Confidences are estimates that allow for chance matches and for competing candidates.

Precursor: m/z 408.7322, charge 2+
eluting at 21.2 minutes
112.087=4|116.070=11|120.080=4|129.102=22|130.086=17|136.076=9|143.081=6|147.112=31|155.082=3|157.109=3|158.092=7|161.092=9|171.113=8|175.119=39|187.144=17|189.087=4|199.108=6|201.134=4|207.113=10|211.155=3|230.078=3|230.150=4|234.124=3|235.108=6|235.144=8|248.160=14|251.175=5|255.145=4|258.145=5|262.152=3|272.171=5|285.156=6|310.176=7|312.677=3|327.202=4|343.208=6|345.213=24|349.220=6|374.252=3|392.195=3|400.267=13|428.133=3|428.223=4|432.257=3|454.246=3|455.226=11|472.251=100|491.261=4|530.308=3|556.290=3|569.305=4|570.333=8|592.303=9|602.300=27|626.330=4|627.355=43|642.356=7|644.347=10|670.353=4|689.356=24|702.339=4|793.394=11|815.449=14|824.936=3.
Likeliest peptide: RVTDPTK - fairly high, 85%
Mods: none | Calculated monoisotopic mass: 815.4501 Da | Source protein: GH18 domain-containing protein (g.25228, A0A1B6GPN3) | Position in protein: 37-43 | Observed mass: 815.450 Da
Peaks accounted for:
| m/z | ion |
|---|---|
| 472.251 | b4+ |
| 147.112 | y1+ |
| 345.213 | y3+ |
| 129.102 | y1-H2O+ |
| 130.086 | y1-NH3+ |
| 248.160 | y2+ |
| 455.226 | b4-NH3+ |
| 642.356 | a6+ |
| 285.156 | b5++ |
| 112.087 | imm R-NH3 |
| 569.305 | b5+ |
| 230.150 | y2-H2O+ |
| 327.202 | y3-H2O+ |
| 670.353 | b6+ |

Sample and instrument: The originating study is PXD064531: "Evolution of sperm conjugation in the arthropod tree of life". Proteins were cut into peptides with trypsin. The experiment used Orbitrap Fusion Lumos as its mass spectrometer.